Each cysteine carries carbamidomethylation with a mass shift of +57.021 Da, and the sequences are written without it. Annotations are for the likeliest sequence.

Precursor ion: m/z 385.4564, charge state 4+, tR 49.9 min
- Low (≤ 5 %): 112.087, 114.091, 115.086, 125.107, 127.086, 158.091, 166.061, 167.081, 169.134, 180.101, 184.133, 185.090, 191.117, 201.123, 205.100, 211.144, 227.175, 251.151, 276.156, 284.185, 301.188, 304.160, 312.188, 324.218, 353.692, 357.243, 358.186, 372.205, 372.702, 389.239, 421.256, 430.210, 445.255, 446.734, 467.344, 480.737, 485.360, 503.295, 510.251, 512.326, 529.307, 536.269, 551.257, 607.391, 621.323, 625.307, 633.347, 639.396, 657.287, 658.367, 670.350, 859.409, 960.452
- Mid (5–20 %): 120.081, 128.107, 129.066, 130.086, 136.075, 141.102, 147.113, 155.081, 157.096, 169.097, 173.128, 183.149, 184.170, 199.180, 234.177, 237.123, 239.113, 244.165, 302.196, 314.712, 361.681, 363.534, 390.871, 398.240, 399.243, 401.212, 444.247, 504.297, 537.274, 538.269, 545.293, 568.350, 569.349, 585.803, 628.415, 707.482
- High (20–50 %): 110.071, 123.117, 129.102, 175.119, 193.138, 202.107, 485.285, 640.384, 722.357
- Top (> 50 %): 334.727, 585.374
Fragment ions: 722.357 (y6); 110.071 (imm H); 175.119 (y1); 173.128 (a2); 401.212 (y3); 585.803 (y10(2+)); 361.681 (y6(2+)); 537.274 (y9(2+)); 390.871 (y10(3+)); 538.269 (y4); 201.123 (b2); 480.737 (y8(2+)); 625.307 (y5); 859.409 (y7); 158.091 (y1-NH3); 430.210 (y7(2+)); 960.452 (y8); 304.160 (y2); 112.087 (imm R-NH3); 621.323 (y11(2+))
Best match: LSPAPLTHPSHPER, near certain, 99%
Calculated mass: 1537.8001 Da
Intensity explained: 18%
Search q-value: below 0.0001
Source protein: Transmembrane protein 131 (Tmem131, O70472)
Protein positions: 1317-1330
Protein's organism: Mus musculus
Measured neutral mass: 1537.796 Da

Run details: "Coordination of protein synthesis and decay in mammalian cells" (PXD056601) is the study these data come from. Biological source: Mus musculus. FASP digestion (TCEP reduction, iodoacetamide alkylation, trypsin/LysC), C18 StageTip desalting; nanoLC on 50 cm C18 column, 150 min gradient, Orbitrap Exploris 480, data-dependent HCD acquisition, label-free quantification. Digestion enzyme: trypsin. The peptide ions were fragmented by HCD; the mass spectrometer was Orbitrap Exploris 480.